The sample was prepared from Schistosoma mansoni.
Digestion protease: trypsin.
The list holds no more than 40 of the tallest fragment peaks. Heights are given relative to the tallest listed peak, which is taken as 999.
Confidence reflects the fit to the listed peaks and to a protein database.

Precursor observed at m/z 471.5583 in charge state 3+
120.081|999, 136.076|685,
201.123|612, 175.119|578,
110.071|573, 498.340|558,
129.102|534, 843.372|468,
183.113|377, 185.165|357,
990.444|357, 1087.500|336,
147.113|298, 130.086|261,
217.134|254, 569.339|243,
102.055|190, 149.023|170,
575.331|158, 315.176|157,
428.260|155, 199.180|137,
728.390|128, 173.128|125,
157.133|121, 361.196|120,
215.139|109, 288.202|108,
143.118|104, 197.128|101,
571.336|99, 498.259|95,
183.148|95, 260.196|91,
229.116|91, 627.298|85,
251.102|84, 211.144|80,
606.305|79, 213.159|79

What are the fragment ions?
175.119 (y1), 361.196 (y2), 498.259 (y3), 627.298 (y4), 843.372 (y6), 990.444 (y7), 1087.500 (y8), 229.116 (b2), 102.055 (a1), 201.123 (a2), 197.128 (int. VP), 110.071 (imm H), 120.081 (imm F)

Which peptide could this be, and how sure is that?
EVPPFSEEHWR
Conf.: 99%
Not ruled out: n/a

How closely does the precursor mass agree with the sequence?
The deviation from the calculated m/z of 471.5580 is +0.7 ppm.

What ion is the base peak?
mz=120.081; ion=imm F; description=the immonium ion of phenylalanine

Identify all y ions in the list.
y1, y2, y3, y4, y6, y7 and y8.

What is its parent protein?
Cytochrome c oxidase assembly protein COX15-like protein (A0A5K4FC44), residues 90 to 100.